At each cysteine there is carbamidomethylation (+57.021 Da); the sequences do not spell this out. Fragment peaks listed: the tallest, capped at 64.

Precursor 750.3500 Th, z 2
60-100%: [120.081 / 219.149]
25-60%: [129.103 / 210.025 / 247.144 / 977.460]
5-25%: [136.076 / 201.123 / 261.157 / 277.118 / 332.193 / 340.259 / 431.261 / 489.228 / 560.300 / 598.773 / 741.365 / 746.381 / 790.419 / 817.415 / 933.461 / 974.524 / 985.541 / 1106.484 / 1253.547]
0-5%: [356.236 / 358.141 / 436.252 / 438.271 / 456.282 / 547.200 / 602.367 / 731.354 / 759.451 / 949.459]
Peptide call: FVFECAWEVANK
Confidence in the match: 0.99
Alternative assignments: n/a
Mods: only the fixed ones
Elemental formula: C70H98N16O19S
Calculated mass: 1498.6915 Da
Mass error: -4.0 ppm
Share of listed intensity explained: 73%
Bond coverage: 9 of 11
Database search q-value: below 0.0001
Protein: Glycogen [starch] synthase (gsy-1, Q9U2D9)
Protein positions: 45-56
Organism: Caenorhabditis elegans
Order not shown by the fragments: F1-V2, N11-K12
Ion assignments: {"immonium F": 120.081, "y1-18": 129.103, "a2": 219.149, "b2": 247.144, "y2": 261.157, "internal-FE": 277.118, "y3": 332.193, "y4": 431.261, "y8^2+": 489.228, "internal-ECAW": 547.200, "y5": 560.300, "y6": 746.381, "y7": 817.415, "y8": 977.460, "y9": 1106.484, "y10": 1253.547}

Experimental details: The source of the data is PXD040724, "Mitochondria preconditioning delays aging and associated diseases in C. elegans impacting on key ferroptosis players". The sample was taken from Caenorhabditis elegans. Recorded for this sample: material: whole worms; extract: tryptic digest of worm lysate. Enzyme: trypsin. MS/MS acquired on Q Exactive.